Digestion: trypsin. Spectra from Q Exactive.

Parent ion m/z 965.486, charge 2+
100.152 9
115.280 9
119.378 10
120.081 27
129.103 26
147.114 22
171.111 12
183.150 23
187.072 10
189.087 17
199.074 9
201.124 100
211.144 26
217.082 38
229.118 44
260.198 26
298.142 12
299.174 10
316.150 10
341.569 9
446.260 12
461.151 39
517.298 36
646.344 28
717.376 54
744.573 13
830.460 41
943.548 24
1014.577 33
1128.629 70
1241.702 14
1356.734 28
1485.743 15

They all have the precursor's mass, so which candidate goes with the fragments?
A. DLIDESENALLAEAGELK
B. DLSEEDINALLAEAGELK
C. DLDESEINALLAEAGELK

Choice B, DLSEEDINALLAEAGELK. For the b and y ions, the match counts are 11 for A, 14 for B and 12 for C.

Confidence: near certain, 99%
Annotation:
y1-H2O: 129.10
y1: 147.11
internal GE: 187.07
internal SE-CO: 189.09
a2: 201.12
internal SE: 217.08
b2: 229.12
y2: 260.20
b3-H2O: 298.14
b3: 316.15
y4: 446.26
internal SEED: 461.15
y5: 517.30
y6: 646.34
y7: 717.38
y8: 830.46
y9: 943.55
y10: 1014.58
y11: 1128.63
y12: 1241.70
y13: 1356.73